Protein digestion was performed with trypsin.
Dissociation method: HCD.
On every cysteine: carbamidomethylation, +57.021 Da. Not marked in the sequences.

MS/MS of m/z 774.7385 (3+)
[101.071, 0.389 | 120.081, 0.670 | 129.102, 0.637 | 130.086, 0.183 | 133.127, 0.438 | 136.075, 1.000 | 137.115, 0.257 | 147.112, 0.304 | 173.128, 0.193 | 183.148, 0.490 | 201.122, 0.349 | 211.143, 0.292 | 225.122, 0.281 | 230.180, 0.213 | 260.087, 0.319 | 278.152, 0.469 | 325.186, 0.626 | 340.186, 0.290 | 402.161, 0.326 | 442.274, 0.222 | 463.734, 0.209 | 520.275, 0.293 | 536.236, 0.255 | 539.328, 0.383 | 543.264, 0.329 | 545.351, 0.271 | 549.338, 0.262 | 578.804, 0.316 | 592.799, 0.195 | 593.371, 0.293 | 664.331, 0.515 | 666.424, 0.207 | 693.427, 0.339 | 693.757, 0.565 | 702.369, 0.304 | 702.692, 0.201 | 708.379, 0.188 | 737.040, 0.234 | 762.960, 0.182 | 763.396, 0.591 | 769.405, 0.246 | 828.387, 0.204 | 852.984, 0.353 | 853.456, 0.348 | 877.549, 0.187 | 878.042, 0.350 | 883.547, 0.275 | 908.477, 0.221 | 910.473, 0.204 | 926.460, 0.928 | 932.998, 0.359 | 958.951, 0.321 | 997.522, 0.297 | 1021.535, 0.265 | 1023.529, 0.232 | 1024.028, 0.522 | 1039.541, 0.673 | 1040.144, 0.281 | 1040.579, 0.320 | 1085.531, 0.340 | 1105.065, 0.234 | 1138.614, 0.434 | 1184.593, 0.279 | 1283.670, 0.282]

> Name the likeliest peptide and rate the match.
LSQECPIKEVVLYVKEEMK
Posterior probability: 99%

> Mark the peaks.
101.071	immonium Q
129.102	y1-H2O
130.086	y1-NH3
136.075	immonium Y
147.112	y1
173.128	a2
183.148	int(PI-CO)
201.122	b2
211.143	int(PI)
278.152	y2
463.734	y7(2+)
520.275	y8(2+)
536.236	y4
543.264	b9(2+)
592.799	b10(2+)
664.331	y5
737.040	y18(3+)
763.396	y6
828.387	b7
852.984	y14(2+)
926.460	y7
932.998	y15(2+)
997.522	y16(2+)
1021.535	y8-H2O
1039.541	y8
1085.531	b9
1105.065	y18(2+)
1138.614	y9
1184.593	b10
1283.670	b11